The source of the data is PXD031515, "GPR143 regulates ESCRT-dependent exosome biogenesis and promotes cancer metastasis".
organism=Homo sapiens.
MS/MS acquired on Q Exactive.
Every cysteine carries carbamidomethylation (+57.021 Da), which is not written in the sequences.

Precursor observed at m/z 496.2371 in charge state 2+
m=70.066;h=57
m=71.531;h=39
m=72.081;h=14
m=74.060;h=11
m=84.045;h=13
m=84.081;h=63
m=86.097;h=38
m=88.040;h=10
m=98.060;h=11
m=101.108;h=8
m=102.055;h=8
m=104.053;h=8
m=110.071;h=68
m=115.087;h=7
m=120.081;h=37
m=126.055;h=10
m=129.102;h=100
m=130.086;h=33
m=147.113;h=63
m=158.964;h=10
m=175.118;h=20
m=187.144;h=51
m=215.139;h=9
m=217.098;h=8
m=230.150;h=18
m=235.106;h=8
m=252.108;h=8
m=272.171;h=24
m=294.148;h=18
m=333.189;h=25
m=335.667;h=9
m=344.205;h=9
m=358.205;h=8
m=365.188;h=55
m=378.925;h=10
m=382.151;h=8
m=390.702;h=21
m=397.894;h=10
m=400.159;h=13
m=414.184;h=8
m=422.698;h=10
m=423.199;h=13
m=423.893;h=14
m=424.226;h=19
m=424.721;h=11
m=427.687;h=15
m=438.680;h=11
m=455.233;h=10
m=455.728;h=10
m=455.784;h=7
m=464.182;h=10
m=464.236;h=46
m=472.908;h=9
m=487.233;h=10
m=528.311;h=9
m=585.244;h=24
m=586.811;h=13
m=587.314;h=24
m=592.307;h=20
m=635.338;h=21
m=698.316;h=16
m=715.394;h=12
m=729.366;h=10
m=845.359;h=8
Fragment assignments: {"imm. K-NH3": 84.08, "imm. L/I": 86.10, "imm. D": 88.04, "imm. K": 101.11, "imm. M": 104.05, "imm. H": 110.07, "imm. F": 120.08, "y1-H2O": 129.10, "y1-NH3": 130.09, "y1": 147.11, "y2-CH4SO": 230.15, "a2": 235.11, "y2": 294.15, "y6-CH4SO++": 333.19, "y6++": 365.19, "b3-H2O": 382.15, "y7-CH4SO++": 390.70, "b3": 400.16, "b7-H2O++": 414.18, "y7++": 422.70, "precursor-CH4SO++": 464.24, "precursor-H2O++": 487.23, "y5-CH4SO": 528.31, "b5": 585.24, "y5": 592.31, "b6": 698.32, "y6": 729.37, "b7": 845.36}
Top candidate: FDHNAIM[Oxidation]K, firm
Mods: oxidation on M7 | Molecular formula: C43H66N12O13S | Mass error: +0.3 ppm | Intensity explained: 58% | Bonds covered: 6 of 7 | Taxon: Homo sapiens | Neutral mass: 990.460 Da | Stretches of unproven order: N4-A5